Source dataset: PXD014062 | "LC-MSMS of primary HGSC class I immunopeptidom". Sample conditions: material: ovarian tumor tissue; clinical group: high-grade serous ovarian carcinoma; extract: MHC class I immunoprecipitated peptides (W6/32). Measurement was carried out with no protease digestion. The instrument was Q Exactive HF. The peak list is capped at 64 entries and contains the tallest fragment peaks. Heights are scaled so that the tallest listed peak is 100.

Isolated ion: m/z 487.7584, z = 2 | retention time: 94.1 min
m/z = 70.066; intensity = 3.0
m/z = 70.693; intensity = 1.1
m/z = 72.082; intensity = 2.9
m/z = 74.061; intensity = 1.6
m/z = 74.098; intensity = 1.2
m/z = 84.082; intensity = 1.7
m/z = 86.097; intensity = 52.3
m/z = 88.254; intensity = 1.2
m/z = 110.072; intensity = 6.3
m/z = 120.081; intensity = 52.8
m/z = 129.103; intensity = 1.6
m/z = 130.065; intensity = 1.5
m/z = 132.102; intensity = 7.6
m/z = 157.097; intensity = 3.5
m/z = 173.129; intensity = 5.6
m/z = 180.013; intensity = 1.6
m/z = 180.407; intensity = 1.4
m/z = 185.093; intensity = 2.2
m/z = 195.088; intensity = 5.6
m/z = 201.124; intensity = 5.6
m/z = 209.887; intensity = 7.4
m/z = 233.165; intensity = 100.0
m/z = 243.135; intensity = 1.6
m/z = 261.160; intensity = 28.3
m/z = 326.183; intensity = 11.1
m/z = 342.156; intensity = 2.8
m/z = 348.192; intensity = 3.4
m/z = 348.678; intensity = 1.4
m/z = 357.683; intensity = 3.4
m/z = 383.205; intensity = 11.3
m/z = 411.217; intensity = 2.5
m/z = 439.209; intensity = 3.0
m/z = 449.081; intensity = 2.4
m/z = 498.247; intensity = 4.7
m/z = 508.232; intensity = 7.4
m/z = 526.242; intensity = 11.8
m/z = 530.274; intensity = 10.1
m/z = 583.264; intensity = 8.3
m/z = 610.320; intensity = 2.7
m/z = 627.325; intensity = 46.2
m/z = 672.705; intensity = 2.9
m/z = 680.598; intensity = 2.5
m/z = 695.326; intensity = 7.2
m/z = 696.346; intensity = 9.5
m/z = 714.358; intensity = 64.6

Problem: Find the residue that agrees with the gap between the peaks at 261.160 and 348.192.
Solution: The difference is 87.032, which corresponds to serine (S), residue mass 87.032.

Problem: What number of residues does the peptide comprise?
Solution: Residues: 9.

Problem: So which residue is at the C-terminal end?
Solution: Leucine or isoleucine, written L/I.

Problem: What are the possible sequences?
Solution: FISPFGHGL, probability 99%

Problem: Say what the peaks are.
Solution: 132.102 [y1+]; 326.183 [y3+]; 383.205 [y4+]; 530.274 [y5+]; 627.325 [y6+]; 714.358 [y7+]; 357.683 [y7++]; 261.160 [b2+]; 348.192 [b3+]; 696.346 [y7-H2O+]; 348.678 [y7-H2O++]; 233.165 [a2+]; 157.097 [internal SP-CO]; 173.129 [internal IS-CO]; 185.093 [internal SP]; 195.088 [internal GH]; 201.124 [internal IS]; 342.156 [internal FGH]; 439.209 [internal PFGH]; 70.066 [imm(P)]; 86.097 [imm(L/I)]; 110.072 [imm(H)]; 120.081 [imm(F)]

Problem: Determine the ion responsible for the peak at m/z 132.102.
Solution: The ion y1+ accounts for m/z 132.102: the last residue (L), charge 1+.